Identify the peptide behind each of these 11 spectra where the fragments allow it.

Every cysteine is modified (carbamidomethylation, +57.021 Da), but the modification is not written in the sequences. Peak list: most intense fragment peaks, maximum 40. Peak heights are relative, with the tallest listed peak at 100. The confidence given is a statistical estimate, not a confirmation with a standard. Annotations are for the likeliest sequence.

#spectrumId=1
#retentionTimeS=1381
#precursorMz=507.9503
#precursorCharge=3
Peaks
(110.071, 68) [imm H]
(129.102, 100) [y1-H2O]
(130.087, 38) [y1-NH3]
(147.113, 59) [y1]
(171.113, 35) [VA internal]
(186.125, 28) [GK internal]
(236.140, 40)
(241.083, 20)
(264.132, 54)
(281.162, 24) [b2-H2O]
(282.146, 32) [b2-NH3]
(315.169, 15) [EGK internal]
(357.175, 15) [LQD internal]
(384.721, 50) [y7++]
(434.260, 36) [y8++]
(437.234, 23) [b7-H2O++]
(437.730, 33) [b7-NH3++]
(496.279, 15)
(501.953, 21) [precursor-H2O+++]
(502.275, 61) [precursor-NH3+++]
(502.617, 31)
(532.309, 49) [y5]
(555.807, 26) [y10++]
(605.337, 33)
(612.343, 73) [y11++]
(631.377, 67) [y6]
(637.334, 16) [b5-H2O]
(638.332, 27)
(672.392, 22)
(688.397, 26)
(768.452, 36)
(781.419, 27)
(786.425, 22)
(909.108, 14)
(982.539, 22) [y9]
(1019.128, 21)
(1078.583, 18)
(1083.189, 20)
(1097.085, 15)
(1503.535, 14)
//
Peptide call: [+42.0106]-QKLQDVHVAEGKK (confidence 98%)
Intensity explained: 66%
Protein: Myosin light chain kinase, smooth muscle (MYLK, Q15746)
Order not fixed by the main ion series: Q1-K2, A9-K12

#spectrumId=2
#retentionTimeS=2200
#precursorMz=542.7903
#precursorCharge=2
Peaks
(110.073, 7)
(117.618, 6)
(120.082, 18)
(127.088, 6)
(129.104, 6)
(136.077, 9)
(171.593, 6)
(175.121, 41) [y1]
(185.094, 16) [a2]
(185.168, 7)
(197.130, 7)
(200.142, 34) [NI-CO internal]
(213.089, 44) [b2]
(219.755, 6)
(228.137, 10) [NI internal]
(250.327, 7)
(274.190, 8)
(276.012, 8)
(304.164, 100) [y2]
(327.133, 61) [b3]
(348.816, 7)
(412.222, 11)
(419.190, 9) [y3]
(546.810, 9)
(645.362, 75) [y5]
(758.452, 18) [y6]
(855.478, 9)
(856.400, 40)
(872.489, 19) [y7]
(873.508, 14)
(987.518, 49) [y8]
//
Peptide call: PDNILLDER (confidence 99%)
Intensity explained: 71%
Protein: Serine/threonine-protein kinase 32C (STK32C, Q86UX6)
Order not fixed by the main ion series: none

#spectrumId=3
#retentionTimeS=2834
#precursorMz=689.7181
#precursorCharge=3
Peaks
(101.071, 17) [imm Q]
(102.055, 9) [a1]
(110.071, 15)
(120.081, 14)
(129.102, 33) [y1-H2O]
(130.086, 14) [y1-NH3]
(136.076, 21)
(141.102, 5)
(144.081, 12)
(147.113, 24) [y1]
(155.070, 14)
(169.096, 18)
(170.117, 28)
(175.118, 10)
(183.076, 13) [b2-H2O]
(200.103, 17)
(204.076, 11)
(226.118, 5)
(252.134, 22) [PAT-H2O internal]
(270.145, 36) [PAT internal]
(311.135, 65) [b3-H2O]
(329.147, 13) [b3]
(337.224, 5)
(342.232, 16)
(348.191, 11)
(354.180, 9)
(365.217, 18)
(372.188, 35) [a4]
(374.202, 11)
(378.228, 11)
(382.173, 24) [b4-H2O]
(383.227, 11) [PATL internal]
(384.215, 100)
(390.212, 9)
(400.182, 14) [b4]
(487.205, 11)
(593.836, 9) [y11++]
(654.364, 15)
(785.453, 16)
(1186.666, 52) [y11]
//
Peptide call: EAQAVPATLPELEATKASLK (confidence 60%)

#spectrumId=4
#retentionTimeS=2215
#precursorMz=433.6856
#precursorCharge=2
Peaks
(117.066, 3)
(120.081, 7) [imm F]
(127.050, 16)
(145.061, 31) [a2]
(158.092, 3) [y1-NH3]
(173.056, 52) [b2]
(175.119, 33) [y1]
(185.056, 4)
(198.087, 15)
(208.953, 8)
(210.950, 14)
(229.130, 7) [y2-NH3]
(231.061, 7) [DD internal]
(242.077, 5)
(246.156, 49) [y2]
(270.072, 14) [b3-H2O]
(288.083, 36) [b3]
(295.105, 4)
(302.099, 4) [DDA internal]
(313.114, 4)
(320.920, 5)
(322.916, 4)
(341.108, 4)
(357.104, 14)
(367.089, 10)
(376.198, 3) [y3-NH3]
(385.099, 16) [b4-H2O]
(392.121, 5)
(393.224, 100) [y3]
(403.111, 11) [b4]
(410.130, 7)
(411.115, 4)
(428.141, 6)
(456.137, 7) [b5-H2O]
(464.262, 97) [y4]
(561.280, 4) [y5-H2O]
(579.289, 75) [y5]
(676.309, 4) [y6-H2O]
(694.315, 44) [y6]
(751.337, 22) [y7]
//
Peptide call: N[+0.9840]GDDAFAR (confidence 99%)
Intensity explained: 83%
Order not fixed by the main ion series: none

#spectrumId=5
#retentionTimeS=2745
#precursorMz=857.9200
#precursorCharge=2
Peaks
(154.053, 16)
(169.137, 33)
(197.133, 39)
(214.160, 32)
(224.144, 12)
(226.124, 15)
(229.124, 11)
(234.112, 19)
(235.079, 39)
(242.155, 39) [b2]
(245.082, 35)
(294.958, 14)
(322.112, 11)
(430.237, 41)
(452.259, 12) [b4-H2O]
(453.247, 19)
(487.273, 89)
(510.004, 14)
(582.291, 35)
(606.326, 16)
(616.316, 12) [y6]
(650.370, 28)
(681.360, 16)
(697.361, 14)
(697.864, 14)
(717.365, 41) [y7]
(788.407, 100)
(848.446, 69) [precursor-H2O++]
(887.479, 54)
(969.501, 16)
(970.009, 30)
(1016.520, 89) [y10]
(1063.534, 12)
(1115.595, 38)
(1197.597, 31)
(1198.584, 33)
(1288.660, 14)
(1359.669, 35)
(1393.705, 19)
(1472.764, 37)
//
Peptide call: QLLDEVEVATEPAGSR selected as M+1 (confidence 85%)
Intensity explained: 21%
Protein: Immunoglobulin-binding protein 1 (IGBP1, P78318)
Order not fixed by the main ion series: Q1-L2, L3-V6, E7-A9, E11-R16

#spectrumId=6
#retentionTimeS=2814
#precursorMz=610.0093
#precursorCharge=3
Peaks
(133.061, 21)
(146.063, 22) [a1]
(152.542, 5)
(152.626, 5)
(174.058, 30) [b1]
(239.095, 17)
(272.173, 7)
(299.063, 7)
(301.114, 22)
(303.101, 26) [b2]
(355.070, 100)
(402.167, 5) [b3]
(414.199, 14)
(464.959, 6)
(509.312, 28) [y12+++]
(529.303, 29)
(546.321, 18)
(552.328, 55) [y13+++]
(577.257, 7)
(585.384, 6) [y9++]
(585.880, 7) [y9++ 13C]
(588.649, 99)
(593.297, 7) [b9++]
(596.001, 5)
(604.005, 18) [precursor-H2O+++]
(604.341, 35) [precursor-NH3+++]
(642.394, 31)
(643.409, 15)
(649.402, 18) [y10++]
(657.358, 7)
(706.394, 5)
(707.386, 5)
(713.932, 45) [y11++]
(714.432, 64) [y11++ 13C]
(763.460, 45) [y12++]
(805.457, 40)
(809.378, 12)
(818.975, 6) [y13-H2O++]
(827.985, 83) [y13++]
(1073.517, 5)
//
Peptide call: [+42.0106]-MEVEQLRKEVKLQR (confidence 90%)
Intensity explained: 51%
Protein: Guanine nucleotide-binding protein G(I)/G(S)/G(O) subunit gamma-11 (GNG11, P61952)
Order not fixed by the main ion series: L6-E9, V10-R14

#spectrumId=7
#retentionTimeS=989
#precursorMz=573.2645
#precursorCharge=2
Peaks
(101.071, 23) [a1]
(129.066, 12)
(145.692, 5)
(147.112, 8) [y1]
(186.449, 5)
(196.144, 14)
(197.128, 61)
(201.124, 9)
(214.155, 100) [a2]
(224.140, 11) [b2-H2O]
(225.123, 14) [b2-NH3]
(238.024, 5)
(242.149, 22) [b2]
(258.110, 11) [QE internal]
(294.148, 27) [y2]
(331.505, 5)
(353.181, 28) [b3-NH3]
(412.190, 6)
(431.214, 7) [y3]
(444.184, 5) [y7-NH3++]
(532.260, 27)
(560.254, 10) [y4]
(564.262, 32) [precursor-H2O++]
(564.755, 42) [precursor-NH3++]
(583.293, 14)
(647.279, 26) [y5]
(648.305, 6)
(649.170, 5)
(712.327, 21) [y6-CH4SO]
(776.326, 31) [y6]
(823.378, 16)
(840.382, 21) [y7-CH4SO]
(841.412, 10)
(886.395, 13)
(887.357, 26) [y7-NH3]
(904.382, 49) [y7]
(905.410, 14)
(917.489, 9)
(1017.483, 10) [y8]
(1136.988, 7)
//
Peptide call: QIQESEHM[+15.9949]K (confidence 99%)
Intensity explained: 68%
Protein: Myosin light chain kinase, smooth muscle (MYLK, Q15746)
Order not fixed by the main ion series: none

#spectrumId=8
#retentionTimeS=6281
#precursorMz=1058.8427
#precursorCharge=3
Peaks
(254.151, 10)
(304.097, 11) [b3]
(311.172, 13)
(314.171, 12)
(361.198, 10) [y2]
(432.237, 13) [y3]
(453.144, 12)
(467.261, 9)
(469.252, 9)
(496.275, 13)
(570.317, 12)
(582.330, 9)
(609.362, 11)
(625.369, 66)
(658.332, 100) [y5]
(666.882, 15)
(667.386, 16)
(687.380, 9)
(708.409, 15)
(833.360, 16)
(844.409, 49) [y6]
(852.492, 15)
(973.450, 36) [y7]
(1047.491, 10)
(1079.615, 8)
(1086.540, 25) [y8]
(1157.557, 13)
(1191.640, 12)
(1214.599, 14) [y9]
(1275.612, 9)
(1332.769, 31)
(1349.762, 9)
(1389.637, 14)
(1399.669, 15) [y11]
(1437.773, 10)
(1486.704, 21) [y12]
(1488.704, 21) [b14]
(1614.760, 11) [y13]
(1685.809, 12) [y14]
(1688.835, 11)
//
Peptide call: GMDLEETSVLTQALAQSGQQLEWPEAWR selected as M+1 (confidence 85%)
Intensity explained: 47%
Protein: Thymidine phosphorylase (TYMP, P19971)
Order not fixed by the main ion series: G1-D3, L4-L14, G18-Q19, P24-E25, W27-R28

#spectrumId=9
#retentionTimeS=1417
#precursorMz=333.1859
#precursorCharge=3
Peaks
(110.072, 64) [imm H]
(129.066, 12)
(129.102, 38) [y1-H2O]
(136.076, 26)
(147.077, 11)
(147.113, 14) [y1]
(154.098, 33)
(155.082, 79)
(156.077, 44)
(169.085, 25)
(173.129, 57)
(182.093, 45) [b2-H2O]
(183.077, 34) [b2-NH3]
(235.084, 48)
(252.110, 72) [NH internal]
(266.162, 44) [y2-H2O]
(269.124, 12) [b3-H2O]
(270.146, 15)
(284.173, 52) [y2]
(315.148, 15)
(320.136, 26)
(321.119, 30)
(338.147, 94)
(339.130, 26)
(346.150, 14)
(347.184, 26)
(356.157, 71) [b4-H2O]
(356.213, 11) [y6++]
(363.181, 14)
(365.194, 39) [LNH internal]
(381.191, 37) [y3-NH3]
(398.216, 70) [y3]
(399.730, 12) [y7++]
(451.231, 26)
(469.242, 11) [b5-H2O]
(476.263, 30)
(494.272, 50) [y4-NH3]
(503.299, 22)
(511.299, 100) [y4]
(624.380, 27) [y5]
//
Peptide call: QASSILNHK (confidence 99%)
Intensity explained: 54%
Protein: Zinc finger protein 223 (ZNF223, Q9UK11)
Order not fixed by the main ion series: Q1-A2

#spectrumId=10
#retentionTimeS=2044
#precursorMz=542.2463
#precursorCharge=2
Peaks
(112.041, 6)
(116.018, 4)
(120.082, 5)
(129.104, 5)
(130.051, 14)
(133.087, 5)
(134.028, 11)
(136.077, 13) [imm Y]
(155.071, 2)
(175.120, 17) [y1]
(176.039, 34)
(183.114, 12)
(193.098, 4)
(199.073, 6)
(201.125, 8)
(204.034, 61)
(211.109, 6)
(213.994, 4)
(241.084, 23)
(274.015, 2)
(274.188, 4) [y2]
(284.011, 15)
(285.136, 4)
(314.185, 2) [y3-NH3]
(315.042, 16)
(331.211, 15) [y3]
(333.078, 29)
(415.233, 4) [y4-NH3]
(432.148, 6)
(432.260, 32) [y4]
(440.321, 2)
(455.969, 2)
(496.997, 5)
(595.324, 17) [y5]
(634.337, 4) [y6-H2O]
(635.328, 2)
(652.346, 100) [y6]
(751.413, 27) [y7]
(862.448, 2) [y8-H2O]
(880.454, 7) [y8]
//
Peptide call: [+43.0058]-CEVGYTGVR (confidence 90%)
Intensity explained: 45%
Protein: Proepiregulin (EREG, O14944)
Order not fixed by the main ion series: none

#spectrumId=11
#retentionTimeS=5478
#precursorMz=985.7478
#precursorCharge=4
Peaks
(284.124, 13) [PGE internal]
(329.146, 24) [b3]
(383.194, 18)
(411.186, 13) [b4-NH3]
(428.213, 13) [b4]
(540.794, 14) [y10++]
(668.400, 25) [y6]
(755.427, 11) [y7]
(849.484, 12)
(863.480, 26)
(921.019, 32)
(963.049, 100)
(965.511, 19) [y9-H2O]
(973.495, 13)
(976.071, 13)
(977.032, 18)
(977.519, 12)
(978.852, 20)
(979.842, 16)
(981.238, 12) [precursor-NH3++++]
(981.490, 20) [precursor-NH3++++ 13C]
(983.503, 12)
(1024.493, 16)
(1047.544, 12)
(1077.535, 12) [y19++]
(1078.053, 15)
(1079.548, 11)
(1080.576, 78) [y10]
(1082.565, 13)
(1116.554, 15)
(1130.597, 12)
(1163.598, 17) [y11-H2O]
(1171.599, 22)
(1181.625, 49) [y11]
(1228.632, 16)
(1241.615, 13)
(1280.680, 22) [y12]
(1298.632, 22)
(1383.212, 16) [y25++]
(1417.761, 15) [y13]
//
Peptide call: QEAVFENLDKPGETQVISYEMLHVTPPMSPPDVLK selected as M+1 (confidence 90%)
Intensity explained: 45%
Protein: Sulfide:quinone oxidoreductase, mitochondrial (SQOR, Q9Y6N5)
Order not fixed by the main ion series: Q1-A3, F5-K10, P11-V16, I17-L22, P26-M28, P30-K35

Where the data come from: Sample origin: Homo sapiens. enzyme=trypsin. The spectra were recorded with HCD fragmentation.